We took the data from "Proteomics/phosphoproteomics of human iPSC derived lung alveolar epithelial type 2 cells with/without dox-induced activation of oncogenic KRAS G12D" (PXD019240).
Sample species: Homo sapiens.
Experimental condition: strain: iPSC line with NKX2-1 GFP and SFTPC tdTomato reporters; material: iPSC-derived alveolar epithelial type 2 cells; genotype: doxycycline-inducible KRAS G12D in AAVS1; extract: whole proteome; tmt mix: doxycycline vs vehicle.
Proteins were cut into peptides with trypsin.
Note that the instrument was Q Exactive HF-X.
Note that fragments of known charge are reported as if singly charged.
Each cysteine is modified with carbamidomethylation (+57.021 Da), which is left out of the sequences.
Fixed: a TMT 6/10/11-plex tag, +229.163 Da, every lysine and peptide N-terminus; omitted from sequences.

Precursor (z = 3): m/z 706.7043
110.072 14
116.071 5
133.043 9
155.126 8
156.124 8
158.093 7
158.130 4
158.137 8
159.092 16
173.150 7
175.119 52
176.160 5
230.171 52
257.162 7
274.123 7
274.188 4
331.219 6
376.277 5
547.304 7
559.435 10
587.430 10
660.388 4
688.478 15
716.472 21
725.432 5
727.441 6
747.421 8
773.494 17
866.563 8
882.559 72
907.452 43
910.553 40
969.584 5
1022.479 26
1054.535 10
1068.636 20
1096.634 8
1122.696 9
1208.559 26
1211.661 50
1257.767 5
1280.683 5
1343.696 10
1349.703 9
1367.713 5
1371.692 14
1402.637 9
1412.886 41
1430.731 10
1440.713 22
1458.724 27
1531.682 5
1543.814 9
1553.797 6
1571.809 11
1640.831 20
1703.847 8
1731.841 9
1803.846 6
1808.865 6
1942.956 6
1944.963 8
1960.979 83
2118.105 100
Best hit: KEGHWDCSICLVR, high
PTMs: only the fixed ones; Mass error: -0.2 ppm; Intensity explained: 73%; Protein's organism: Homo sapiens
Fragment assignments: 110.072: imm(H), 133.043: imm(C(cam)), 158.093: y1-NH3, 159.092: imm(W), 175.119: y1, 230.171: intact tag, 257.162: y2-NH3, 274.123: internal IC, 274.188: y2, 547.304: y4, 559.435: a1, 587.430: b1, 660.388: y5, 688.478: a2, 716.472: b2, 747.421: y6, 773.494: b3, 882.559: a4, 907.452: y7, 910.553: b4, 1022.479: y8, 1068.636: a5, 1096.634: b5, 1208.559: y9, 1211.661: b6, 1343.696: a7, 1371.692: b7, 1402.637: y11, 1430.731: a8, 1440.713: b8-H2O, 1458.724: b8, 1531.682: y12, 1543.814: a9, 1553.797: b9-H2O, 1571.809: b9, 1703.847: a10, 1731.841: b10, 2118.105: parent